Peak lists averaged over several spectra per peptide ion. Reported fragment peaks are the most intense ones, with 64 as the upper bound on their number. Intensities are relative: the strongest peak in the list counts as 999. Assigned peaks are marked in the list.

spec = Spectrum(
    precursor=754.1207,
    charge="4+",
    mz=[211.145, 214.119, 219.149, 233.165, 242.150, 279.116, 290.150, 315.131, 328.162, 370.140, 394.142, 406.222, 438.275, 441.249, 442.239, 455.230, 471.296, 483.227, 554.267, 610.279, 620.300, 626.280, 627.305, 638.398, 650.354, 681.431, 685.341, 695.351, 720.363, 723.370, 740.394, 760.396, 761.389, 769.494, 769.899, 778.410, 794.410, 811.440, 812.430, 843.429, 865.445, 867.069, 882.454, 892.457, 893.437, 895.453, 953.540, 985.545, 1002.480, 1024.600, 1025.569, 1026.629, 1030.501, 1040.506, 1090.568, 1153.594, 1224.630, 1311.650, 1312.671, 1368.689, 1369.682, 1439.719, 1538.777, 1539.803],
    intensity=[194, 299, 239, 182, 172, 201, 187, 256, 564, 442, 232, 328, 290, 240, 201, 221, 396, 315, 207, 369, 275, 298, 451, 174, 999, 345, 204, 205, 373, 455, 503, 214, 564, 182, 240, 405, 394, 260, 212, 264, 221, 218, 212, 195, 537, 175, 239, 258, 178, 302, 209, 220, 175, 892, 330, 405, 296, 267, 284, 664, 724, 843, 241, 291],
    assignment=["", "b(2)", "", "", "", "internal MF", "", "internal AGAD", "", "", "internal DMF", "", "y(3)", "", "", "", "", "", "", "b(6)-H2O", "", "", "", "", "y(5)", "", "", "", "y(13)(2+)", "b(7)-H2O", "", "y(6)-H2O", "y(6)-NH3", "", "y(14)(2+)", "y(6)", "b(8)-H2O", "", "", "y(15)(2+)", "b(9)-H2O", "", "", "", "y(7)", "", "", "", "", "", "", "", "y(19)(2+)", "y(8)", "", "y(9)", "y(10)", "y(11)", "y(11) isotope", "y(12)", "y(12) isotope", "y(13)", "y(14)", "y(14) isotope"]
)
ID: VNN(+0.98)IGEIAAAGADMFVAGSAIFDQPDYKK
Match confidence: moderate
Other candidates: VN(+0.98)NIGEIAAAGADMFVAGSAIFDQPDYKK [very weak]
Protein: Ribulose-phosphate 3-epimerase (rpe, P0AG07); Position in protein: 182-210; Organism: Escherichia coli

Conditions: Origin (species): Escherichia coli. Fragmentation technique: HCD.